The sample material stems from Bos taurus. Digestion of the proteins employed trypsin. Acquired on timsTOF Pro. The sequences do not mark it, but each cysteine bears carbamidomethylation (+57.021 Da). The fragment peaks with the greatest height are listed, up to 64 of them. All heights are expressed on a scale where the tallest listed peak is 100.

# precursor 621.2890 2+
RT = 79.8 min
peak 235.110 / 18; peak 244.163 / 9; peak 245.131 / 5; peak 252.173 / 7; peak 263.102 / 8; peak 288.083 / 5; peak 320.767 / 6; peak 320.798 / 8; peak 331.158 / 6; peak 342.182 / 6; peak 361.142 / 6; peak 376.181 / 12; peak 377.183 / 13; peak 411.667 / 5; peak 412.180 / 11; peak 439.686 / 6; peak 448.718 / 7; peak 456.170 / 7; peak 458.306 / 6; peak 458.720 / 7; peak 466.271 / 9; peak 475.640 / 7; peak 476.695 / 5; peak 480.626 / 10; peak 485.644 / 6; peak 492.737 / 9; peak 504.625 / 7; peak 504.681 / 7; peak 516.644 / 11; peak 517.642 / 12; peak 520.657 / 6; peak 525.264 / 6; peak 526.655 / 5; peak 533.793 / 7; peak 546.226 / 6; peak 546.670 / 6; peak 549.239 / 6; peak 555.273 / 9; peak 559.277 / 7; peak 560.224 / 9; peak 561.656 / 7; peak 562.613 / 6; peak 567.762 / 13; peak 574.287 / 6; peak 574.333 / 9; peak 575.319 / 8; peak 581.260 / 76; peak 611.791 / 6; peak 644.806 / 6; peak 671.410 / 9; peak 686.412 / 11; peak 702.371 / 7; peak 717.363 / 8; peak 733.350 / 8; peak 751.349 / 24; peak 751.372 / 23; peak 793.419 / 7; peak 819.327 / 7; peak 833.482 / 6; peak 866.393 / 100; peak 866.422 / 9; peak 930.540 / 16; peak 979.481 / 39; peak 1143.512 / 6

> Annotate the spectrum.
377.183,y3 +SDR
581.260,y5 +GF
751.372,y7 +GL
866.393,y8 +D
979.481,y9 +L
263.102,b2 +DF
376.181,b3 +L
733.350,y7-H2O
555.273,y10-NH3²⁺
235.110,a2

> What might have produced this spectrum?
DFLDGLGFSDR
Probability correct: 99%